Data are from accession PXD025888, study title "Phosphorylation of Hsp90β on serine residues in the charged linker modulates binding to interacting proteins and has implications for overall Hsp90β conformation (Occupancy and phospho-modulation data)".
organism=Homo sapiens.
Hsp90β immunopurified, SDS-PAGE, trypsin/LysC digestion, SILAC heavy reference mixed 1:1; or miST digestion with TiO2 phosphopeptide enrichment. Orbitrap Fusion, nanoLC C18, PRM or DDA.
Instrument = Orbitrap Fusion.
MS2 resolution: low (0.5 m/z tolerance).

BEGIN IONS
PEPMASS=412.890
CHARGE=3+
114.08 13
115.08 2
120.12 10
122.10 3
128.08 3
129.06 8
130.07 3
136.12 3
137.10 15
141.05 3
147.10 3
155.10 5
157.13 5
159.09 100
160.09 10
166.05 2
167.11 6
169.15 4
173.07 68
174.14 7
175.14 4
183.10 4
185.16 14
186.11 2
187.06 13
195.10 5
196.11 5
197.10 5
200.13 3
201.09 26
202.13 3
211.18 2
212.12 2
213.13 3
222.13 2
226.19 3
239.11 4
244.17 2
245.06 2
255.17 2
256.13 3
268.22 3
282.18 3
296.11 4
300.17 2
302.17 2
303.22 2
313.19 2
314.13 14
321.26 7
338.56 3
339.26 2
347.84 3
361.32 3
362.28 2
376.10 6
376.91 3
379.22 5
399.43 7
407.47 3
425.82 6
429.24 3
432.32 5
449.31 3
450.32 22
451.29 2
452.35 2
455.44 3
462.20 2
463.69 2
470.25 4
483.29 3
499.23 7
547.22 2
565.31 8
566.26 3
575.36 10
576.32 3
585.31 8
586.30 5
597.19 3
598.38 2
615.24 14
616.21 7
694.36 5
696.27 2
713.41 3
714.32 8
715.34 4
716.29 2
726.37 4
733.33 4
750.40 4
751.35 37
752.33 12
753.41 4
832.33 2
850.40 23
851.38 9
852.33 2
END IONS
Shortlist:
1. SVSLVGEDER(+10.01)K(+8.01)	0.99
Molecular formula: C38[13C]12H87N9[15N]6O20
Explained intensity: 38%
From protein: Probable ATP-dependent RNA helicase DDX27 (DDX27, Q96GQ7)
Location: 532-542
Species: Homo sapiens
Neutral mass: 1235.648 Da
Order taken from the database: S3-L4
Peak annotations: y1-H2O (137.10), y1 (155.10), a2 (159.09), b2 (187.06), b3-H2O (256.13), y2 (321.26), y3 (450.32), y3 M+1 (451.29), y4 (565.31), y4 M+1 (566.26), y10++ (575.36), y5 (694.36), y6 (751.35), y6 M+1 (752.33), y7 (850.40), y7 M+1 (851.38)